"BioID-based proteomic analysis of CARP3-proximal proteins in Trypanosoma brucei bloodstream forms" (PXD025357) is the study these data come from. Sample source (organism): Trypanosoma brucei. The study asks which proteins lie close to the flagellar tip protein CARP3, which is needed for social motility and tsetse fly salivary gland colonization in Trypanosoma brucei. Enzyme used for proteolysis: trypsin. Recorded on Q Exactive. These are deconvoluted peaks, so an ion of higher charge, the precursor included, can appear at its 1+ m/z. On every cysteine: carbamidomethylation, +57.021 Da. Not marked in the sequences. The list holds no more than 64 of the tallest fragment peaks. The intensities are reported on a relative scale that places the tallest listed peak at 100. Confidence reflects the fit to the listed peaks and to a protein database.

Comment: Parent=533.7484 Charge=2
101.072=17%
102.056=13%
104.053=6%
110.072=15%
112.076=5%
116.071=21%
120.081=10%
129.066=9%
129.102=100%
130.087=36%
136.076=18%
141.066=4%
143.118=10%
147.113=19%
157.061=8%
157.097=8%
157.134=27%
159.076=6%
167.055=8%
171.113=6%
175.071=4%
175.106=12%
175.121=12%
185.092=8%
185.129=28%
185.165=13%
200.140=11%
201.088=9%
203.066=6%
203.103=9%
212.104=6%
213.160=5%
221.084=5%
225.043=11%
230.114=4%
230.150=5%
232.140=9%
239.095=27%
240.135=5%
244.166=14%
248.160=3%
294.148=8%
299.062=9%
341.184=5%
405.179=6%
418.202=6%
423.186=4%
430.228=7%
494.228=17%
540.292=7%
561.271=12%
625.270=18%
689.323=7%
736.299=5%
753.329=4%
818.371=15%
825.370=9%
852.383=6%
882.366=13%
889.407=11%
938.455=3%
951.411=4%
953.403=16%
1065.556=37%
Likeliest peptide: LAEQMAEM(+15.99)K
Match probability: 0.99
Modifications: oxidation on M8
Explained intensity: 50%
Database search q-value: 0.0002
Protein match: Microtubule-associated protein (Tb11.01.3805, Q382Y3)
Protein positions: 83-91
Precursor neutral mass: 1065.482 Da
Residues whose order the peaks leave open: none
Fragment matches: 147.113 y1 +K; 294.148 y2 +M(+15.99); 423.186 y3 +E; 494.228 y4 +A; 625.270 y5 +M; 753.329 y6 +Q; 882.366 y7 +E; 953.403 y8 +A; 185.129 b2 +LA; 129.102 y1-H2O; 130.087 y1-NH3; 230.150 y2-CH4SO; 405.179 y3-H2O; 430.228 y4-CH4SO; 561.271 y5-CH4SO; 736.299 y6-NH3; 818.371 y7-CH4SO; 889.407 y8-CH4SO; 157.134 a2; 101.072 imm(Q); 102.056 imm(E); 104.053 imm(M)